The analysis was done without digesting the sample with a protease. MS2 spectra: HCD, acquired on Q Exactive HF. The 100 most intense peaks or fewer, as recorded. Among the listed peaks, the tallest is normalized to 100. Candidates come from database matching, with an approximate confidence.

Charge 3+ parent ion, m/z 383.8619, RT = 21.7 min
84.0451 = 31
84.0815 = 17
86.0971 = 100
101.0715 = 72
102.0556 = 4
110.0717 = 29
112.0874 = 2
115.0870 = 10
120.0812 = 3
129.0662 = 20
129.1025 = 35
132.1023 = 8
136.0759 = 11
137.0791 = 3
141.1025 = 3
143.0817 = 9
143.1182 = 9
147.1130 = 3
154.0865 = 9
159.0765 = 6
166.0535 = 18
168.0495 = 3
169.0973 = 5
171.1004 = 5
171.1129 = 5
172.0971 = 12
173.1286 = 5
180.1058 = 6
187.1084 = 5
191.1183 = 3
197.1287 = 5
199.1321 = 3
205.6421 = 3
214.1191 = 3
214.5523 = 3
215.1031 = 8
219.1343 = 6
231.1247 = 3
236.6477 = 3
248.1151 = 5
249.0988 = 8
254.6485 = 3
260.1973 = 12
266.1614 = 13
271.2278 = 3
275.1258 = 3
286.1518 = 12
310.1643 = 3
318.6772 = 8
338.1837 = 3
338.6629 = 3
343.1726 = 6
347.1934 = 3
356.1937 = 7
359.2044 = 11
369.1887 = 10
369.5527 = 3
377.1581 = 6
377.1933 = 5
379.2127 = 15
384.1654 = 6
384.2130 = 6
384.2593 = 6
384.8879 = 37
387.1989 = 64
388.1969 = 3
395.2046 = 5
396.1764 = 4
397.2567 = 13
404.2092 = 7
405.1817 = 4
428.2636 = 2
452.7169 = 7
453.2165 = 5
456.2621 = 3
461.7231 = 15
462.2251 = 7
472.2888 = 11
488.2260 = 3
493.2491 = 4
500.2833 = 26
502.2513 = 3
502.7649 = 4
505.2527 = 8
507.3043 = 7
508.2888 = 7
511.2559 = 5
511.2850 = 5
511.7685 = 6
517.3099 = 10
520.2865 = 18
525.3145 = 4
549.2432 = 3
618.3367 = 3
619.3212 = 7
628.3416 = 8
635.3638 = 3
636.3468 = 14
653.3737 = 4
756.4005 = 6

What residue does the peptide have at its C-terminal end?
The residue is leucine or isoleucine (L/I).

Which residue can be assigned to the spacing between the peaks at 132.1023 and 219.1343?
The residue matching the gap of 87.0320 is serine (S), residue mass 87.0320.

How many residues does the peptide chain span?
Length: 11 residues.

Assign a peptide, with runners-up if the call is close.
GAVDADKHHSL
Reliability: confident, 99%

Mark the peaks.
- 84.08: immonium K-NH3
- 86.10: immonium L/I
- 101.07: a2
- 110.07: immonium H
- 129.07: b2
- 132.10: y1
- 219.13: y2
- 338.18: y3-H2O
- 356.19: y3
- 395.20: y7-H2O(2+)
- 404.21: y7(2+)
- 452.72: y8-H2O(2+)
- 453.22: y8-H2O(2+)+i
- 461.72: y8(2+)
- 462.23: y8(2+)+i
- 493.25: y4
- 502.25: y9-H2O(2+)
- 511.26: y9(2+)

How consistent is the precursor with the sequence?
+5.6 ppm, based on a calculated m/z of 383.8598.

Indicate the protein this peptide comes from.
Protein disulfide-isomerase A6 (PDIA6, Q15084), residues 79 to 89.